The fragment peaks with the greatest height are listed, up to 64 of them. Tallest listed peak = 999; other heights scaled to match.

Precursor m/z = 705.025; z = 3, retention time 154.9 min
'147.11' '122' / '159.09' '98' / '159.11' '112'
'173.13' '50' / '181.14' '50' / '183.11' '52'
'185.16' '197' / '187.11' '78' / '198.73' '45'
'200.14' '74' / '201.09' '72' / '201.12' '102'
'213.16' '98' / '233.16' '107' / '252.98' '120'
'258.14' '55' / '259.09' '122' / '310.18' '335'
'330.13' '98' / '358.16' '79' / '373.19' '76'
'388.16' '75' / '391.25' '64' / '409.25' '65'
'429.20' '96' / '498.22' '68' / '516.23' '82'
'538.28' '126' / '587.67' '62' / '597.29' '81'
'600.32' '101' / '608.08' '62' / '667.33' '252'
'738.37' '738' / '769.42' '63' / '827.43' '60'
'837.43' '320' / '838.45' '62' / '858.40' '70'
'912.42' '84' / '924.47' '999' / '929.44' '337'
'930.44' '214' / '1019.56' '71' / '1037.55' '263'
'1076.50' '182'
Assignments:
  147.11 y1
  310.18 y2
  409.25 y3
  538.28 y4
  667.33 y5
  738.37 y6
  837.43 y7
  924.47 y8
  1037.55 y9
  213.16 b2
  373.19 b3
  600.32 b5
  858.40 b7
  929.44 b8
  1076.50 b9
  1019.56 y9-18
  912.42 b8-17
  185.16 a2
  159.11 internal SV-28
  173.13 internal IS-28
  183.11 internal IS-18
  187.11 internal SV
  201.09 internal EA
  201.12 internal IS
  258.14 internal SVA
  259.09 internal EE
  330.13 internal EEA
  358.16 internal EEV
  388.16 internal LC(cam)N
  429.20 internal VAEE
Best hit: VLC(cam)NIEEAFISVAEEVYK, 0.99
Theoretical neutral mass: 2112.0449 Da | Explained intensity: 81% | Bond coverage: 14 of 17 | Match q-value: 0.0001 | Protein match: Ras-related protein Rab-39B (NEMVEDRAFT_v1g233657, A7SVV1) | Location: 156-173 | Order taken from the database: V1-L2, N4-I5

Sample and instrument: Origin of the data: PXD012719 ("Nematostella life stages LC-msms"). The sample was sourced from Nematostella vectensis. enzyme=trypsin. These are HCD spectra acquired on Q Exactive.